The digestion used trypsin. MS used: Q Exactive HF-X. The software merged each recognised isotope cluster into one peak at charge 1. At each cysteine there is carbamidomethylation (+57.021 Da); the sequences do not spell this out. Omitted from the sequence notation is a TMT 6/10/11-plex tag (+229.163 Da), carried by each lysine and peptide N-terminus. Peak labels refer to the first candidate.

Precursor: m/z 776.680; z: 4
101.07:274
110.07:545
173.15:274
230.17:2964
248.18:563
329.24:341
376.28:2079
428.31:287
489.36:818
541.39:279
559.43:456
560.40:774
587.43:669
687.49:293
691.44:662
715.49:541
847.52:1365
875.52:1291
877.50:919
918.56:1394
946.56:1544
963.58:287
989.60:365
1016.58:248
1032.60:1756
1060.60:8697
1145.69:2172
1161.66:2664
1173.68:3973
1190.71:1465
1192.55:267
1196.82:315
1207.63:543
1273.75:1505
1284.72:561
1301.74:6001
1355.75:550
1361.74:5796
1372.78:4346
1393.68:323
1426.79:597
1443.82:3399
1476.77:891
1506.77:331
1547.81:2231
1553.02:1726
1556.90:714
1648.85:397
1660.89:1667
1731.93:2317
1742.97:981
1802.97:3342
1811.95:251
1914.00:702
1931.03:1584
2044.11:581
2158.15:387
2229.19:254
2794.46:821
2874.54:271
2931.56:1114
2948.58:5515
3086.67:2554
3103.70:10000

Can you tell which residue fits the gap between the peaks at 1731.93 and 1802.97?
The residue mass of alanine (A) is 71.04, which matches the gap of 71.04.

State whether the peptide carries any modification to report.
Modifications to report: none.

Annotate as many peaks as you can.
parent	3103.70
b5	1060.60
b7	1301.74
y10	1361.74
b8	1372.78
b6	1173.68
b9	1443.82
y15	1802.97
intact tag	230.17
y8	1161.66
y14	1731.93
y12	1547.81
a6	1145.69
y1	376.28
a5	1032.60
y13	1660.89
y16	1931.03
b4	946.56
a7	1273.75
a4	918.56
a3	847.52
b3	875.52
b12	1742.97
y6	877.50
y11	1476.77
y2	489.36
y3	560.40
b10	1556.90
y16-NH3	1914.00
b1	587.43
y4	691.44
b9-NH3	1426.79
y17	2044.11
b7-NH3	1284.72
b8-NH3	1355.75
b2	715.49
a1	559.43
y18	2158.15
a2	687.49
Q immonium	101.07
y19	2229.19
y7-NH3	1016.58

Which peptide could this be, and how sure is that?
KQCANLQAAIADAEQRGEMALK
Chance of being right: 99%
Could also be: none

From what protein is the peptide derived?
Keratin, type II cytoskeletal 6A (KRT6A, P02538), residues 400 to 421; the same sequence is also encoded elsewhere (other genes: 1).

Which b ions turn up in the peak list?
b1, b2, b3, b4, b5, b6, b7, b8, b9, b10 and b12.

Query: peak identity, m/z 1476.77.
m/z 1476.77 is y11: the last 11 residues (DAEQRGEMALK), charge 1+.

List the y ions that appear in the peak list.
y1, y2, y3, y4, y6, y8, y10, y11, y12, y13, y14, y15, y16, y17, y18 and y19.